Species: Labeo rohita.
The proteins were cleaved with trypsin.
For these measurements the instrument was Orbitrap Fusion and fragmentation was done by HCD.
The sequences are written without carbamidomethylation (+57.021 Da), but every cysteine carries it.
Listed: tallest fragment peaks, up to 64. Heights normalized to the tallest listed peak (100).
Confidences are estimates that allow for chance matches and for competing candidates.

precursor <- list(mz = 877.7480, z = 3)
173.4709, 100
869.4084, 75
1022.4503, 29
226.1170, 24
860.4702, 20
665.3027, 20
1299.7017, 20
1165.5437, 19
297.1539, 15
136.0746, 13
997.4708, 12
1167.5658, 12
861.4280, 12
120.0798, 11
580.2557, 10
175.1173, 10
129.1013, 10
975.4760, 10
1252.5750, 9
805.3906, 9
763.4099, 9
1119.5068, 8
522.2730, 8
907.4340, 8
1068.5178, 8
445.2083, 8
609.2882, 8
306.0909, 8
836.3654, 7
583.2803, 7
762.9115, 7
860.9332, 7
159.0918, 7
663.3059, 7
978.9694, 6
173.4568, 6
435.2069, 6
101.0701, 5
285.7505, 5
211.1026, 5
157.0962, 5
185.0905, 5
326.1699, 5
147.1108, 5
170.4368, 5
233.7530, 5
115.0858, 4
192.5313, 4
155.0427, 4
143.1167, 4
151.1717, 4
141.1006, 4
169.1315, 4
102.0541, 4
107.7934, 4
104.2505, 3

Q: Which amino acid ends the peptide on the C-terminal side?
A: Arginine, R.

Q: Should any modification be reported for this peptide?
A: Nope.

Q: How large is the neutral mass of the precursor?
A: Mass (neutral) 2630.222 Da, computed as (m/z − 1.00728) × 3.

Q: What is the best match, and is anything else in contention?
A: LEDPHAMIDPPYSPAQPYSPSYR
Estimated confidence: 0.99

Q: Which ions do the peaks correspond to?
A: 101.07 -> imm(Q); 102.05 -> imm(E); 136.07 -> imm(Y); 175.12 -> y1; 297.15 -> internal PAQ; 326.17 -> internal IDP; 435.21 -> y7(2+); 445.21 -> b8-H2O(2+); 522.27 -> y4; 583.28 -> y10(2+); 609.29 -> y5; 663.31 -> b6; 665.30 -> internal PHAMID; 805.39 -> y14(2+); 869.41 -> y7; 907.43 -> b8; 997.47 -> y8; 1022.45 -> b9; 1068.52 -> y9; 1119.51 -> b10; 1165.54 -> y10; 1252.58 -> y11

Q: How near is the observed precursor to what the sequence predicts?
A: The error is +4.2 ppm, given a calculated m/z of 877.7443.

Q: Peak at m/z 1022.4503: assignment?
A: m/z 1022.4503 is identified as b9, representing the first 9 residues (LEDPHAMID), charge 1+.

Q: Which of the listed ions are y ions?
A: y1, y4, y5, y7, y8, y9, y10, y11 and y14.